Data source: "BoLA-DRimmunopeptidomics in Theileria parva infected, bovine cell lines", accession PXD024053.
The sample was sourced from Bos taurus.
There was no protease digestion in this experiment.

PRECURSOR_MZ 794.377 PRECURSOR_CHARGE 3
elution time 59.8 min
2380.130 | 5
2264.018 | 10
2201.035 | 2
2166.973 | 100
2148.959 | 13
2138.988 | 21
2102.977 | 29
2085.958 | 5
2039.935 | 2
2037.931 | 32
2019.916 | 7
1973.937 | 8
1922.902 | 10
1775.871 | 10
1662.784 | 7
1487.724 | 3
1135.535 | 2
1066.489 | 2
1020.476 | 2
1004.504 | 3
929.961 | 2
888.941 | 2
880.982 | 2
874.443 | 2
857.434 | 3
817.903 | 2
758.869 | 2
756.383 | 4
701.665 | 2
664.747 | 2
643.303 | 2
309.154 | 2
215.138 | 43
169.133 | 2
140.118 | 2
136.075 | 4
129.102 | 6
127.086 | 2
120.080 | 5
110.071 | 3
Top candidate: GPSSDKALTFMKDHFLM[Oxidation]DEPV
ID confidence: high
Could also be: none
PTMs: oxidation on M17 | Formula: C105H161N25O34S2 | Calculated monoisotopic mass: 2380.1079 Da | Intensity explained: 87% | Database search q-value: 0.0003
Explained peaks: 110.071 Imm-H | 120.080 Imm-F | 127.086 a2 | 215.138 y2 | 643.303 b7 | 756.383 b8 | 857.434 b9 | 1004.504 b10 | 1135.535 b11 | 1662.784 b15 | 1775.871 b16 | 1922.902 b17 | 1973.937 b18-64 | 2019.916 b18-18 | 2037.931 b18 | 2102.977 b19-64 | 2138.988 a19 | 2148.959 b19-18 | 2166.973 b19 | 2264.018 b20